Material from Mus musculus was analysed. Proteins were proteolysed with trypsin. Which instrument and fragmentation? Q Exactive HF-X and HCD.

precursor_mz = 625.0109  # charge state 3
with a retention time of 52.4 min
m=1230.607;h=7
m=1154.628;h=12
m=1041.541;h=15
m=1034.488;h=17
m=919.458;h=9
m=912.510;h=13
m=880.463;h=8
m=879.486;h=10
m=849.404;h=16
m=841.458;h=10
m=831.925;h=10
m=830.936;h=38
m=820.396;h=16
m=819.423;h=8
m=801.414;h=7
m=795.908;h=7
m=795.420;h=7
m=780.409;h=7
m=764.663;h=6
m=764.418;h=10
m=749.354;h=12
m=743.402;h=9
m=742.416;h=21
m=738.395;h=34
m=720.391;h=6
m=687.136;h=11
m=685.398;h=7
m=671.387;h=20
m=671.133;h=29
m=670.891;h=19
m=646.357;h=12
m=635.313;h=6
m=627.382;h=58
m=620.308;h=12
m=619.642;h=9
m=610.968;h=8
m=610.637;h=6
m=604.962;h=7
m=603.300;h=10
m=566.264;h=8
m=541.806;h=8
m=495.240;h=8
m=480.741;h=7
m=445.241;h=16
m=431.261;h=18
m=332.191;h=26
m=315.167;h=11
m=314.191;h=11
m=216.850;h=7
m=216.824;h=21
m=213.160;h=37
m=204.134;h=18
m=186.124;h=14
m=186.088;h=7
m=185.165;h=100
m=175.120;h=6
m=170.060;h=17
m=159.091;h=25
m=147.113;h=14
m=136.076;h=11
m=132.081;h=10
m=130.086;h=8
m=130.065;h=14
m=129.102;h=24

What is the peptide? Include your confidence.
{"LVANPSHLEAVDPVVQGK": "99%"}

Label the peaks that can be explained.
{"147.113": "y1", "204.134": "y2", "332.191": "y3", "431.261": "y4", "627.382": "y6", "314.191": "y6 2+", "742.416": "y7", "912.510": "y9", "1041.541": "y10", "1154.628": "y11", "646.357": "y12 2+", "738.395": "y14 2+", "795.420": "y15 2+", "830.936": "y16 2+", "880.463": "y17 2+", "213.160": "b2", "129.102": "y1-H2O", "130.086": "y1-NH3", "186.124": "y2-H2O", "315.167": "y3-NH3", "185.165": "a2", "186.088": "int. AN", "635.313": "int. PSHLEA"}

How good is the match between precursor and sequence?
Taking 625.0108 as the calculated m/z, the error equals +0.2 ppm.